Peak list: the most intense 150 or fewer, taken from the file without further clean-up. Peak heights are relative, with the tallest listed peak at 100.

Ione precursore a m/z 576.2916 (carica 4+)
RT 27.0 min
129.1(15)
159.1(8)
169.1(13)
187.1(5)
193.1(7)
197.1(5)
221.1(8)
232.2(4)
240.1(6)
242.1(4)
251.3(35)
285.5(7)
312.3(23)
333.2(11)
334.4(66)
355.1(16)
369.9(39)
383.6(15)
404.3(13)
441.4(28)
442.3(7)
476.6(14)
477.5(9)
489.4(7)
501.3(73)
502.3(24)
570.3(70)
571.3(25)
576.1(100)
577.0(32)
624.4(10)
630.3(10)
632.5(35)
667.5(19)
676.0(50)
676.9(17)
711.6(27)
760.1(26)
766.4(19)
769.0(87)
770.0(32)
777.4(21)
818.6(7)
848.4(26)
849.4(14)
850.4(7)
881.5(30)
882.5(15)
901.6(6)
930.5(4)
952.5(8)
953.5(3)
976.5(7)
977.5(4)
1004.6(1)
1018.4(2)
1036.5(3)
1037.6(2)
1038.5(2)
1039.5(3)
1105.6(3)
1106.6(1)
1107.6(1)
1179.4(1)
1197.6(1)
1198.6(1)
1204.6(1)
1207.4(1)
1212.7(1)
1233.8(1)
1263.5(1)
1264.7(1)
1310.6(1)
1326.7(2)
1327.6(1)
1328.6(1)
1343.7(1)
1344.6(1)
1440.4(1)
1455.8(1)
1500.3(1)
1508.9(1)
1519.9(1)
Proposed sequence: GGARVEPVDASGTEKAFEPATGR
Probability correct: 99%
Chemical formula: C97H156N30O35 | Monoisotopic mass: 2301.1349 Da | Share of listed intensity explained: 69% | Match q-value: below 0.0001 | Source protein: 4-trimethylaminobutyraldehyde dehydrogenase (Aldh9a1, Q9JLJ2) | Location: 16-38 | Neutral mass: 2301.137 Da | Order not fixed by the main ion series: G1-V5, G12-T13, G22-R23
Annotation: 232.2 [y2], 333.2 [y3], 404.3 [y4], 501.3 [y5], 251.3 [y5²⁺], 630.3 [y6], 777.4 [y7], 848.4 [y8], 976.5 [y9], 1105.6 [y10], 632.5 [y12²⁺], 676.0 [y13²⁺], 711.6 [y14²⁺], 769.0 [y15²⁺], 818.6 [y16²⁺], 221.1 [b5²⁺], 570.3 [b6], 667.5 [b7], 334.4 [b7²⁺], 766.4 [b8], 383.6 [b8²⁺], 881.5 [b9], 952.5 [b10], 476.6 [b10²⁺], 1039.5 [b11], 1197.6 [b13], 1326.7 [b14], 901.6 [b18²⁺], 1036.5 [b21²⁺], 760.1 [y15-H2O²⁺], 169.1 [b3-NH3], 441.4 [b5 or b9²⁺], 502.3 [y5 iso1], 571.3 [b6 iso1], 849.4 [y8 iso1], 882.5 [b9 iso1], 953.5 [b10 iso1], 977.5 [y9 iso1], 1106.6 [y10 iso1], 1327.6 [b14 iso1]

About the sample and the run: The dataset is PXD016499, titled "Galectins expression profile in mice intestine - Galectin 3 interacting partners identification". Sample species: Mus musculus. Conditions of this sample: strain: C57BL/6; material: jejunum enterocytes. Peptides were generated by digestion with trypsin. Fragmentation used: HCD. Expect fragment mass errors of up to 0.5 m/z.